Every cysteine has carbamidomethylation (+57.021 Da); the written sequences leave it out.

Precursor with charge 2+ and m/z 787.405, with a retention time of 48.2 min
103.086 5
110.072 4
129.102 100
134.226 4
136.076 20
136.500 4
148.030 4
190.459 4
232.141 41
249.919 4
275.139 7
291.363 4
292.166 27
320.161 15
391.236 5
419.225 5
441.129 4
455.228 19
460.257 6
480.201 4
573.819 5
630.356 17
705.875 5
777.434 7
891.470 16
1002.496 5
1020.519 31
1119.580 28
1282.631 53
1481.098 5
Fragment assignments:
ion	m/z
y2	232.14
y4	460.26
y6	630.36
y7	777.43
y8	891.47
y9	1020.52
y10	1119.58
y11	1282.63
y12 2+	705.88
b2	292.17
b3	455.23
y9-H2O	1002.50
b2-NH3	275.14
int(KYV)	391.24
Imm-Y	136.08
Peptide call: YKYVENFGLIDGR - 99%
Molecular formula: C73H108N18O21
Share of listed intensity explained: 63%
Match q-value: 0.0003
Protein: Signal peptidase complex subunit 2 (SPCS2, Q15005)
Location: 72-84
Organism: Homo sapiens

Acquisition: The sample is from Homo sapiens. Recorded for this sample: run type: fraction series; material: kidney cortex biopsy, pooled; fraction: gel slice 20. Cleaved with trypsin. Acquired on Q Exactive HF.